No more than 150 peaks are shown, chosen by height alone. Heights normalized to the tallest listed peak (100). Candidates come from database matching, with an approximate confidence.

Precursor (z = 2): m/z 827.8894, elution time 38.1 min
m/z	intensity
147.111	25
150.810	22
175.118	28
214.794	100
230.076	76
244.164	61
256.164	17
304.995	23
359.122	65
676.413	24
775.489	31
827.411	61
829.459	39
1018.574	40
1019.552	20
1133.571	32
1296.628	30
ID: NDEYDNEVYRLPK (near certain)
Modifications: none
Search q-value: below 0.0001
Protein match: Adenosylhomocysteinase (ahcY, P9WGV3)
Position in protein: 439-451
Identified fragments: 230.076: b2; 359.122: b3; 244.164: y2; 1018.574: y8; 1133.571: y9; 775.489: y6; 147.111: y1; 676.413: y5

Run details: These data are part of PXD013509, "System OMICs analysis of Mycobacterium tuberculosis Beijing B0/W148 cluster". organism=Mycobacterium tuberculosis. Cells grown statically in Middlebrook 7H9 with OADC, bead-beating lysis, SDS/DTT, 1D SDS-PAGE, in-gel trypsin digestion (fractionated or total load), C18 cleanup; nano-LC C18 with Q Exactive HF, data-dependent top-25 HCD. Conditions of this sample: material: cells; medium: Middlebrook 7H9 with OADC; extract: whole-cell lysate, in-gel trypsin digest. The proteins were cleaved with trypsin.